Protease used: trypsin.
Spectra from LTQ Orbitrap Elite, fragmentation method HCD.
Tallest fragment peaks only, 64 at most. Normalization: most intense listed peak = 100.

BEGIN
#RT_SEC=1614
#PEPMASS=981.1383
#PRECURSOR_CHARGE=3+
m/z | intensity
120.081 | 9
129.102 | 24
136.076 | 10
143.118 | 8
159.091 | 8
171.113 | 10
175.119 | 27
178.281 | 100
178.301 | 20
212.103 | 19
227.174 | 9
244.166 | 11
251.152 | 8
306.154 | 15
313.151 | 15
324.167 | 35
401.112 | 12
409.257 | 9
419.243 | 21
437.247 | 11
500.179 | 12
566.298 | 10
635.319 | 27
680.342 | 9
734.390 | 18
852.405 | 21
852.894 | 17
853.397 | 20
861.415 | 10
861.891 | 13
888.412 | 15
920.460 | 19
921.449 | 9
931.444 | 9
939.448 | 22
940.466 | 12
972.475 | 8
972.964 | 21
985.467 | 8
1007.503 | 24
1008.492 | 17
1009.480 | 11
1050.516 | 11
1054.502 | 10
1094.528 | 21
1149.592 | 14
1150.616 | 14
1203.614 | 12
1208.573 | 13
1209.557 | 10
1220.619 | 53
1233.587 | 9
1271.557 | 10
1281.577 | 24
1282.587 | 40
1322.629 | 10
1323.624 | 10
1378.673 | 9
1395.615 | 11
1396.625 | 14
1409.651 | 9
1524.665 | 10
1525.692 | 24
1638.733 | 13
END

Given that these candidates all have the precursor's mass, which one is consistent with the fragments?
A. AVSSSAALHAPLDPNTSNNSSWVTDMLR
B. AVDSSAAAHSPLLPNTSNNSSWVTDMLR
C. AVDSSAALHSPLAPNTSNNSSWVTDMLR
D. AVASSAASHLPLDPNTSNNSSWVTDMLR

C fits best.

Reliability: very strong
Labelled peaks: 143.118 a2 | 159.091 immonium W | 171.113 b2 | 175.119 y1 | 313.151 internal-PNT | 419.243 y3 | 566.298 b12-H2O²⁺ | 635.319 y5 | 734.390 y6 | 852.405 b9 | 852.894 y15-NH3²⁺ | 853.397 y15-NH3²⁺ isotope | 861.415 y15²⁺ | 888.412 y16-NH3²⁺ | 920.460 y7 | 921.449 b10-H2O | 939.448 b10 | 1007.503 y8 | 1094.528 y9 | 1149.592 b12 | 1208.573 y10 | 1220.619 b13 | 1322.629 y11 | 1323.624 y11 isotope | 1409.651 y12